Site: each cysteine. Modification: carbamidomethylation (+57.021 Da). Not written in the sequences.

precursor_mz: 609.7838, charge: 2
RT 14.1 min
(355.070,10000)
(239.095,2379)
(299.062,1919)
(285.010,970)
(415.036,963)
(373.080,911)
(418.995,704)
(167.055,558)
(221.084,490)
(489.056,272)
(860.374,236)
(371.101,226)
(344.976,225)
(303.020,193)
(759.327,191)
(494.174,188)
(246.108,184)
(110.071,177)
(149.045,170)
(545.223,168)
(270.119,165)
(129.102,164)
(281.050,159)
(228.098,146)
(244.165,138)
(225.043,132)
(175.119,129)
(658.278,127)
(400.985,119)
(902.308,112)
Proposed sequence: SGTLTTSETAHN (very likely)
Modifications: none
Elemental formula: C48H79N15O22
Monoisotopic mass: 1217.5524 Da
Intensity explained: 5%
Bonds covered: 5 of 11
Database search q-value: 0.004
Observed mass: 1217.553 Da
Cleavage: one end was not made by the enzyme
Residues the ladder does not order: S1-T3, S7-A10, H11-N12
Interpreted peaks:
860.374: y8
759.327: y7
246.108: b3
110.071: imm. H
270.119: y2
228.098: b3-H2O
658.278: y6

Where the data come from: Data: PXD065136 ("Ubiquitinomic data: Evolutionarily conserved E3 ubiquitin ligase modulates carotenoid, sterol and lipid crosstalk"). The origin of the sample is Phaffia rhodozyma. Proteins were proteolysed with trypsin. MS2 spectra: HCD, acquired on Q Exactive HF-X.